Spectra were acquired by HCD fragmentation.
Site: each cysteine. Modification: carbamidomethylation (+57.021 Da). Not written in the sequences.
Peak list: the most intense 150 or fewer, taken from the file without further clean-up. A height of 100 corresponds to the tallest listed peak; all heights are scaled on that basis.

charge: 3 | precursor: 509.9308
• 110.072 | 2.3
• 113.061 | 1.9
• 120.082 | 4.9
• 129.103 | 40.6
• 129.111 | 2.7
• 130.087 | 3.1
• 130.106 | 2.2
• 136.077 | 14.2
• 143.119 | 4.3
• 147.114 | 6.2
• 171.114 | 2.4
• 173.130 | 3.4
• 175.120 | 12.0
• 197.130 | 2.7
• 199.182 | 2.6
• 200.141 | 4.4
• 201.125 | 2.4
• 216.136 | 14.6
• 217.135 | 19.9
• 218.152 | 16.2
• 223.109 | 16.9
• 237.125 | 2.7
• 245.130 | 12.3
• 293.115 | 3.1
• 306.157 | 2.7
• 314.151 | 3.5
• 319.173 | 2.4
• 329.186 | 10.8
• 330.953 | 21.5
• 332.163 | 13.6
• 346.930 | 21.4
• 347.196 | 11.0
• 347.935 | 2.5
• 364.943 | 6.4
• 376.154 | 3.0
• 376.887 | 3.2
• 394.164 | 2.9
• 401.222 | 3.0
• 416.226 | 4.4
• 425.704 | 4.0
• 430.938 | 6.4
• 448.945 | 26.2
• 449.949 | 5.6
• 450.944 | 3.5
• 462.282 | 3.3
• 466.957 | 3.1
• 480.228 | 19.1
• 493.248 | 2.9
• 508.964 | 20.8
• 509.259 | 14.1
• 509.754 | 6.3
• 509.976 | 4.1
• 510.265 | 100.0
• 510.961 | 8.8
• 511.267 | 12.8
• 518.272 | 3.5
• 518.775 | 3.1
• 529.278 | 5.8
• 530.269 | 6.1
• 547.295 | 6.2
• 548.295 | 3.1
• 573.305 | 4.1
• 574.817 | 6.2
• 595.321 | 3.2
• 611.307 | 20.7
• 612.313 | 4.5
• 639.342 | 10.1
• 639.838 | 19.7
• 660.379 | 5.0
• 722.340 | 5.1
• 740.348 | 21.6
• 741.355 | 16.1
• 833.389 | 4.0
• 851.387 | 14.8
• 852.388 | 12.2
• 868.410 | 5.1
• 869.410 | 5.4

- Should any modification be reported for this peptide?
  None.

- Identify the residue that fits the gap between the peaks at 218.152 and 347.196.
  gap=129.044; residue=glutamate (E); residue mass=129.043

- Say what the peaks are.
  147.114 y(1)
218.152 y(2)
347.196 y(3)
611.307 y(5)
306.157 y(5)²⁺
740.348 y(6)
868.410 y(7)
216.136 b(2)
547.295 b(5)
660.379 b(6)
129.103 y(1)-H2O
130.087 y(1)-NH3
200.141 y(2)-H2O
201.125 y(2)-NH3
329.186 y(3)-H2O
722.340 y(6)-H2O
851.387 y(7)-NH3
425.704 y(7)-H2O²⁺
529.278 b(5)-H2O
530.269 b(5)-NH3
314.151 internal PFS-H2O
332.163 internal PFS
376.154 internal ETY-H2O
394.164 internal ETY
573.305 internal PFSLQ
120.082 F immonium
136.077 Y immonium
130.106 y(1)-H2O 13C
548.295 b(5) 13C
612.313 y(5) 13C
741.355 y(6) 13C
852.388 y(7)-NH3 13C
869.410 y(7) 13C

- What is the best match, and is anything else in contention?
  - SKPFSLQETYEAK (prob. 99%)

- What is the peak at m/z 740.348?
  m/z 740.348 corresponds to y(6), i.e. the last 6 residues (ETYEAK), charge 1+.

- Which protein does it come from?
  Septin-6 (SEPTIN6, Q14141), residues 315 to 327; number of other genes with the same peptide: 1.

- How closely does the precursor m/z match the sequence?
  We calculate m/z 509.9278, so the error is +5.8 ppm.